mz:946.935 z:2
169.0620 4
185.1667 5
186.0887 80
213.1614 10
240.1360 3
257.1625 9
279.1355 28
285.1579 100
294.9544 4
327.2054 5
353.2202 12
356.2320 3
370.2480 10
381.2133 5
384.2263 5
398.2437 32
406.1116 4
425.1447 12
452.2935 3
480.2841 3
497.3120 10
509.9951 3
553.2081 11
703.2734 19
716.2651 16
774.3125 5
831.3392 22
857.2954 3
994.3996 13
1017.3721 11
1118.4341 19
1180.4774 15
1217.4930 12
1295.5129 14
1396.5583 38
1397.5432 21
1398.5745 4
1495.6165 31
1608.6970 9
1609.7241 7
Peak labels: 279.14 y(2), 703.27 y(6), 774.31 y(7), 831.34 y(8), 994.40 y(9), 1180.48 y(10), 1295.51 y(11), 1396.56 y(12), 1495.62 y(13), 1608.70 y(14), 186.09 b(2), 285.16 b(3), 398.24 b(4), 497.31 b(5), 169.06 b(2)-NH3, 381.21 b(4)-NH3, 480.28 b(5)-NH3, 257.16 a(3), 370.25 a(4), 185.17 internal VI-CO, 213.16 internal VI, 327.21 internal NVI, 425.14 internal HGDD
Sequence: ANVIVTDWYGAHGDDPY (prob. 99%)
PTMs: none; Chemical formula: C86H117N21O28; Calculated mass: 1891.8377 Da; Intensity explained: 77%; Bonds covered: 11 of 16; Source protein: Calcium-activated chloride channel regulator 2 (CLCA2, Q9UQC9); Precursor neutral mass: 1891.855 Da; Order taken from the database: A1-N2, H12-D15, P16-Y17

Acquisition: The sample comes from Homo sapiens. Frag. method: HCD.